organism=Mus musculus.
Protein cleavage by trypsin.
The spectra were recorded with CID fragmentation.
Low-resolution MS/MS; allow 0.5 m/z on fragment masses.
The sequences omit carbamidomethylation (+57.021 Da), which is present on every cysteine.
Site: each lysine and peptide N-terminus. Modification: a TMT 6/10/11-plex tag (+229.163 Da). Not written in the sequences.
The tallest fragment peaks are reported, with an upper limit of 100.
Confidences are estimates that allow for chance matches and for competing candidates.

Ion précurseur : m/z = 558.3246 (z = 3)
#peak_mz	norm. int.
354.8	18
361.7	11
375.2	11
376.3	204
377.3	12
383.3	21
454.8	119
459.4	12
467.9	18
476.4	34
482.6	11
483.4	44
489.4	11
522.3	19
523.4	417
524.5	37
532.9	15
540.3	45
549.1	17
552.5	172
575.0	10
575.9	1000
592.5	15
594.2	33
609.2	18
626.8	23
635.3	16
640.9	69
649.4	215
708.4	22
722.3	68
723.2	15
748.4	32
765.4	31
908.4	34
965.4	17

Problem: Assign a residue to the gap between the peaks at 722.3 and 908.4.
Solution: The observed gap, 186.1, agrees with the residue mass of tryptophan (W), 186.1.

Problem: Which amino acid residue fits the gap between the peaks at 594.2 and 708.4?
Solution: Spacing 114.2 -> asparagine (N), residue mass 114.0.

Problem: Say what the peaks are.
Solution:
376.3: y1
377.3: y1 iso1
383.3: y5 2+
454.8: b7 2+
476.4: y6 2+
483.4: b8 2+
523.4: y2
524.5: y2 iso1
540.3: b9 2+
552.5: parent-H2O 3+
575.9: b10 2+
594.2: y3
649.4: b11 2+
708.4: y4
722.3: b6
723.2: b6 iso1
748.4: y5-NH3
765.4: y5
908.4: b7

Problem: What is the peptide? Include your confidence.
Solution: PGGPALWGNAFK, probability 99%

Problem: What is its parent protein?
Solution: Protein NipSnap homolog 3B (Nipsnap3b, Q9CQE1), residues 155 to 166.

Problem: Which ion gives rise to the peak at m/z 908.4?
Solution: The ion observed at m/z 908.4 is b7. It represents the first 7 residues (PGGPALW), charge 1+.

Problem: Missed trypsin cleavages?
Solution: There are none.

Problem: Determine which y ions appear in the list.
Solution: y1, y2, y3, y4, y5 and y6.